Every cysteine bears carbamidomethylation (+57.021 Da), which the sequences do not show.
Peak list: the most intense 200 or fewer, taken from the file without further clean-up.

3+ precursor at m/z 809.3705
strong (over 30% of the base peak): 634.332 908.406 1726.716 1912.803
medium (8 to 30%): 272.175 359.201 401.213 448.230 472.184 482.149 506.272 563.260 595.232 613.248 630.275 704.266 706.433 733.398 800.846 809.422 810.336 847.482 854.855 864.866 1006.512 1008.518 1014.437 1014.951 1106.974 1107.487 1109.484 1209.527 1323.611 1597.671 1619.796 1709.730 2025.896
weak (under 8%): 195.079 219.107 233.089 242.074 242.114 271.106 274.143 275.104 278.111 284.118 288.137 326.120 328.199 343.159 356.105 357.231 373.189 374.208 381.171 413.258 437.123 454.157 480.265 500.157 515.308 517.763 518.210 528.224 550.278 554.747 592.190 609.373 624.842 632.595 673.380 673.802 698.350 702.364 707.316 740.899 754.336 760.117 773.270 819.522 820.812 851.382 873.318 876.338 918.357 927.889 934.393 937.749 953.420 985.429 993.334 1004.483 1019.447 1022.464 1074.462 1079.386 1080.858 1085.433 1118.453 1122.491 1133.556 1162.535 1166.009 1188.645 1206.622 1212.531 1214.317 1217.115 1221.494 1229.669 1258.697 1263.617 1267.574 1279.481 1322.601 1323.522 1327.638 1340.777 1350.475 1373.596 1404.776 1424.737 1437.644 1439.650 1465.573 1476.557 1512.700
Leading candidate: TLWLWECDITAEGCKDLCR - 0.99
PTMs: only the fixed ones
Chemical formula: C104H160N28O33S3
Precursor error: +1.3 ppm
Explained intensity: 27%
Cleavages seen: 12 of 18
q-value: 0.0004
Protein match: Ribonuclease inhibitor (Rnh1, Q91VI7)
Protein positions: 255-273
Measured neutral mass: 2425.090 Da
Peak annotations: 401.213 -> b3; 448.230 -> y3; 554.747 -> y9^2; 563.260 -> y4; 851.382 -> y6; 854.855 -> y14-18^2; 908.406 -> y7; 1019.447 -> y8-18; 1209.527 -> y10; 1322.601 -> y11; 1437.644 -> y12; 1597.671 -> y13; 1726.716 -> y14; 1912.803 -> y15; 2025.896 -> y16

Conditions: Species of origin: Mus musculus. Conditions of this sample: material: sperm from caudal epididymis; time: 8 weeks old; multiplexed genotypes: Tmem232 knockout and wild type. The peptides result from digestion with trypsin. Instrument: timsTOF Pro. Processing: isotope clusters collapsed and converted to charge 1; other peaks left as measured.